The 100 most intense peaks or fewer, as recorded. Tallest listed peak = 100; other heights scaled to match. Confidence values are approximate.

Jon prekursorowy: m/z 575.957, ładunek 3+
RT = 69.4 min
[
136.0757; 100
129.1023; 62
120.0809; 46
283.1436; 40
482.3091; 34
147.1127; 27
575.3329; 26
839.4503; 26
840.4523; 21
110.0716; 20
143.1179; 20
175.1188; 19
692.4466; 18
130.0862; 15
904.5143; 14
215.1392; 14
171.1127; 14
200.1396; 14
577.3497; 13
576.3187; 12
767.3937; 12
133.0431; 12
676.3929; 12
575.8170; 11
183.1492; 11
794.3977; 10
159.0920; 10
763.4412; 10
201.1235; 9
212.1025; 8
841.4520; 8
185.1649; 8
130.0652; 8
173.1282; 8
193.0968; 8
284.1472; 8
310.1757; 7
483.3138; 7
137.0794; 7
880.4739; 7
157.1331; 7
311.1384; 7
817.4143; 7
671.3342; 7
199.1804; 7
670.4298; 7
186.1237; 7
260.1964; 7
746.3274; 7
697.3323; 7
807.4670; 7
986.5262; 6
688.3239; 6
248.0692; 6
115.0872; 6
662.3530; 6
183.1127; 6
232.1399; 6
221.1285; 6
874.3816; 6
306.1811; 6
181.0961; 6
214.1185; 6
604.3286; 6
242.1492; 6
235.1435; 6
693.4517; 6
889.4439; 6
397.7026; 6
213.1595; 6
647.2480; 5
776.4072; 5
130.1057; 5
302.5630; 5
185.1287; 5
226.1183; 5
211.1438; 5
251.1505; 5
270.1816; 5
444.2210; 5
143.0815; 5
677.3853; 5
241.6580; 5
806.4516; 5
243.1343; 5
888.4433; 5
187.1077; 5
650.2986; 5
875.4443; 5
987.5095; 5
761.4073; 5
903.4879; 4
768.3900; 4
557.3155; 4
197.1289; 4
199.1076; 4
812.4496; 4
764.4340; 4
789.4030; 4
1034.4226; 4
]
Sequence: SC[Carbamidomethyl]VHYVQC[Carbamidomethyl]PLPPLR
Match confidence: 0.99
Elemental formula: C76H120N22O20S2; Calculated monoisotopic mass: 1724.8491 Da; Source protein: Uncharacterized protein (GEV33_009955, A0A8J6HDU3); Location: 212-225; Protein's organism: Tenebrio molitor; Precursor neutral mass: 1724.849 Da
Identified fragments: immonium H at 110.0716; immonium C(cam) at 133.0431; immonium Y at 136.0757; immonium Y M+1 at 137.0794; y1+ at 175.1188; y4++ at 241.6580; b2+ at 248.0692; y4+ at 482.3091; y4+ M+1 at 483.3138; y6+ at 692.4466; y6+ M+1 at 693.4517; b6+ at 746.3274; b7+ at 874.3816; b8+ at 1034.4226

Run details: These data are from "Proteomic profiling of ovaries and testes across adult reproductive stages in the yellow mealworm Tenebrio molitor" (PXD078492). The sample material stems from Tenebrio molitor. Recorded for this sample: material: ovary; time: 1 days post-eclosion. Proteins were cut into peptides with trypsin. MS/MS on Q Exactive HF, fragmentation by HCD.